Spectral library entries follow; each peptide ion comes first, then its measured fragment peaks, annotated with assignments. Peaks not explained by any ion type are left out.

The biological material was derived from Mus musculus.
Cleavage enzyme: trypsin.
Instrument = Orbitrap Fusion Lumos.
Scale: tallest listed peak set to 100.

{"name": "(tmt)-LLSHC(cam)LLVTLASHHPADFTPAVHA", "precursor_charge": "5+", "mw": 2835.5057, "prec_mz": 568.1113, "mass": [120.081,133.044,141.103,169.098,209.104,225.099,227.115,230.171,235.120,237.135,246.128,247.641,268.167,274.123,275.126,284.125,296.136,308.173,326.184,331.714,340.719,343.255,344.148,362.159,397.221,405.226,420.735,421.184,433.196,456.340,477.277,494.274,525.362,533.819,543.372,583.354,583.855,624.873,625.374,652.436,680.431,840.462], "h": [51,18,8,18,14,6,75,10,6,10,8,16,7,6,7,14,7,6,13,6,19,10,8,8,11,12,100,8,9,12,69,41,6,36,32,9,10,22,25,7,28,6], "assignment": ["imm. F","imm. C(cam)","internal PA-CO","internal PA","y2-H2O","internal SH","y2","tag ion","internal HP","internal VH","internal C(cam)L-CO","y5(2+)","internal PAV","internal C(cam)L","internal HH","internal PAD","internal ASH","y3-H2O","y3","b4-H2O(2+)","b4(2+)","b1","internal SHH-H2O","internal SHH","y4","internal PAVH","b5(2+)","internal HPAD","internal ASHH","b2","b6(2+)","y5","b3-H2O","b7(2+)","b3","b8(2+)","b8(2+) 13C","b9-H2O(2+)","b9-H2O(2+) 13C","a4","b4","b5"]}
P(correct): 99%

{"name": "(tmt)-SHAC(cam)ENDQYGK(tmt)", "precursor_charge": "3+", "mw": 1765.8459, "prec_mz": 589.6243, "mass": [133.043,136.076,227.635,230.171,232.075,263.154,289.208,290.081,317.203,343.169,376.277,407.690,426.267,433.298,436.252,454.262,464.712,497.306,513.712,522.226,525.300,596.362,657.338,685.332,707.395,724.421,786.381,814.373,839.449,1043.444], "h": [17,17,34,87,5,15,6,5,19,26,29,15,16,100,7,68,12,13,7,17,48,55,6,16,22,12,5,9,9,12], "assignment": ["imm. C(cam)","imm. Y","b2(2+)","tag ion","internal AC(cam)","b3(2+)","a1","internal C(cam)E","b1","b4(2+)","y1","b5(2+)","a2","y2","b2-H2O","b2","b6(2+)","a3","b7-NH3(2+)","b7(2+)","b3","y3","a4","b4","y4-NH3","y4","a5","b5","y5","b7"]}
P(correct): 99%

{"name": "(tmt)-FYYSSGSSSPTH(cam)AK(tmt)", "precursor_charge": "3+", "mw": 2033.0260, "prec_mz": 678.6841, "mass": [120.081,136.076,145.061,230.171,238.130,266.125,321.201,349.244,371.724,376.276,377.239,420.251,447.313,463.767,512.307,540.303,641.394,675.370,703.365,742.441,772.385,790.398,839.493,849.432,859.420,877.429,906.456,926.524,934.449,993.487,1003.473,1021.482,1080.521,1090.505,1108.515,1157.614,1167.553,1177.537,1195.547,1331.674], "h": [6,31,6,81,4,14,53,13,11,56,36,17,100,6,9,42,43,11,28,18,10,28,27,5,6,15,4,6,22,11,5,15,10,11,13,5,11,9,11,5], "assignment": ["imm. F","imm. Y","internal SG","tag ion","internal H(cam)A-CO","internal H(cam)A","y3(2+)","a1","y4(2+)","y1","b1","y5(2+)","y2","y6(2+)","a2","b2","y3","a3","b3","y4","b4-H2O","b4","y5","a5","b5-H2O","b5","a6","y6","b6","a7","b7-H2O","b7","a8","b8-H2O","b8","y9","a9","b9-H2O","b9","y11"]}
P(correct): 90%

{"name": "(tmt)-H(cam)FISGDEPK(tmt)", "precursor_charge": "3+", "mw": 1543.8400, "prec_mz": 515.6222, "mass": [120.081,145.061,212.629,230.171,237.169,245.078,260.088,286.164,342.706,376.277,377.217,386.223,396.257,414.733,424.252,472.247,473.330,543.326,571.321,584.362,602.373,684.405,774.422,843.443,861.453,943.486], "h": [1,1,100,22,8,1,2,9,2,19,2,2,3,1,11,3,36,4,14,5,4,3,2,1,4,4], "assignment": ["imm. F","internal SG","b1(2+)","tag ion","y2(2+)","internal DE","internal SGD","b2(2+)","b3(2+)","y1","b4-H2O(2+)","b4(2+)","a1","b5(2+)","b1","b6(2+)","y2","a2","b2","y3-H2O","y3","b3","y5","y6-H2O","y6","b6"]}
P(correct): 90%